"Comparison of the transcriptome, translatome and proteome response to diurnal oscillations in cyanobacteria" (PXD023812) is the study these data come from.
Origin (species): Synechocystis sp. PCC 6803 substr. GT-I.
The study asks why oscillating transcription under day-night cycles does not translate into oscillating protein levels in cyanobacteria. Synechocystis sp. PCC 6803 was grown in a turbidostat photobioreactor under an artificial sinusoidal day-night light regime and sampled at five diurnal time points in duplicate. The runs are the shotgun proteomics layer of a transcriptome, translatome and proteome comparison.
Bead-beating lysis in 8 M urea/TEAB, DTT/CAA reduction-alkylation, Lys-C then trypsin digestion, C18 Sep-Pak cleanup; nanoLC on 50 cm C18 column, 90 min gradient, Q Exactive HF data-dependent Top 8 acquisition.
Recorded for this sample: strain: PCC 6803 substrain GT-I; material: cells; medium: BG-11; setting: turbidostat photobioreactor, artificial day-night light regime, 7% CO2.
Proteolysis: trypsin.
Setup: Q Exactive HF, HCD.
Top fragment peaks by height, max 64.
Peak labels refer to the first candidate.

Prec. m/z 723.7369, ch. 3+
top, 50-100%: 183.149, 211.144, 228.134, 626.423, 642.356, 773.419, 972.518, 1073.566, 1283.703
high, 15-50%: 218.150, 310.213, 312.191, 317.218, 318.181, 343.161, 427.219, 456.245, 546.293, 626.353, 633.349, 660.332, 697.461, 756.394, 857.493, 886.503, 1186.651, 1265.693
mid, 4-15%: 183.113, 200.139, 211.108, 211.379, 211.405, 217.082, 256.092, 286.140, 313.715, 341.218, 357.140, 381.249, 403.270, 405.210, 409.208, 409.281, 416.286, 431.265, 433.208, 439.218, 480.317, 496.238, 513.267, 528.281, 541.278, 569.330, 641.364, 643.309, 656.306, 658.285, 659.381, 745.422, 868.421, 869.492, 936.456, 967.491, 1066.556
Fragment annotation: 218.150: y2 +AK; 317.218: y3 +V; 416.286: y4 +V; 626.423: y6 +PL; 313.715: y6^2+; 697.461: y7 +A; 857.493: y8 +C(+57.02); 972.518: y9 +D; 1073.566: y10 +T; 1186.651: y11 +L; 1283.703: y12 +P; 642.356: y12^2+; 228.134: b2 +IN; 341.218: b3 +L; 456.245: b4 +D; 569.330: b5 +L; 626.353: b6 +G; 773.419: b7 +F; 886.503: b8 +I; 528.281: y10-H2O^2+; 1265.693: y12-H2O; 633.349: y12-H2O^2+; 211.108: b2-NH3; 439.218: b4-NH3; 756.394: b7-NH3; 200.139: a2; 745.422: a7; 183.149: internal IP-CO; 211.144: internal IP; 217.082: internal TD; 286.140: internal DLG; 310.213: internal PLV; 312.191: internal PLT; 318.181: internal LGF; 343.161: internal NLD; 381.249: internal APLV; 409.281: internal PLVV; 427.219: internal PLTD; 431.265: internal LGFI; 433.208: internal DLGF; 480.317: internal PLVVA; 658.285: internal PLTDC(+57.02)A
First choice: INLDLGFIPLTDC(+57.02)APLVVAK
Conf.: 0.99
Mods: carbamidomethylation on C13; Elemental formula: C100H165N23O28S; Calculated monoisotopic mass: 2168.1915 Da; Precursor mass error: -1.2 ppm; Share of listed intensity explained: 85%; Bonds covered: 16 of 19; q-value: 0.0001; From protein: Nitrate import ATP-binding protein NrtC (nrtC, P73450); Observed mass: 2168.189 Da; Order taken from the database: I1-N2, P15-L16, A19-K20